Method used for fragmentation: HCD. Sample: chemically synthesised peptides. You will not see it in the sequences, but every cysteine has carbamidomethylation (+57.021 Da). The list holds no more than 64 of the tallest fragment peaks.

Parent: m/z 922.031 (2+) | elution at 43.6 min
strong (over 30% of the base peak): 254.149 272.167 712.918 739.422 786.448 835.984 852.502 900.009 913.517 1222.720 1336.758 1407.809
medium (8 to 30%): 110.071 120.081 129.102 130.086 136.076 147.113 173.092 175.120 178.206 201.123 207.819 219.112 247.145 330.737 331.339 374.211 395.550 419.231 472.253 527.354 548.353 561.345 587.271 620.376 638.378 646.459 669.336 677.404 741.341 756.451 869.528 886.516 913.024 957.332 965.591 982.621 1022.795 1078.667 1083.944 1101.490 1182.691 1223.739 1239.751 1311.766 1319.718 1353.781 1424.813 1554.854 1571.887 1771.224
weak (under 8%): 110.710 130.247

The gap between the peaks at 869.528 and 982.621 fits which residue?
They sit 113.093 apart, and that matches leucine or isoleucine (L/I) (residue mass 113.084).

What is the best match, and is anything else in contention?
ATVFANGSLLLTQVRPR
P(correct): 0.99

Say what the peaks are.
mz,ion
254.149,b3-H2O
1407.809,y13-NH3
786.448,b15^2
913.517,precursor-NH3^2
1336.758,y12-NH3
272.167,y2
1222.720,y11-NH3
739.422,y6-NH3
852.502,y7-NH3
835.984,y15^2
712.918,y13^2
965.591,y8-NH3
869.528,y7
1424.813,y13
120.081,immonium F
1078.667,y9-NH3
1353.781,y12
982.621,y8
201.123,int. TV
1239.751,y11
173.092,b2
1554.854,b15-NH3
913.024,precursor-H2O^2
419.231,b4
219.112,int. FA
620.376,y11^2
756.451,y6
1571.887,b15
175.120,y1
677.404,y12^2
638.378,y5-NH3
472.253,b5-H2O
247.145,int. VF
886.516,y16^2
548.353,y9^2

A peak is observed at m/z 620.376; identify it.
The peak at m/z 620.376 is assigned to y11^2, which represents the last 11 residues (GSLLLTQVRPR), charge 2+.

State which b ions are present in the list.
b2, b4 and b15.

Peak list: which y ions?
y1, y2, y6, y7, y8, y9, y11, y12, y13, y15 and y16.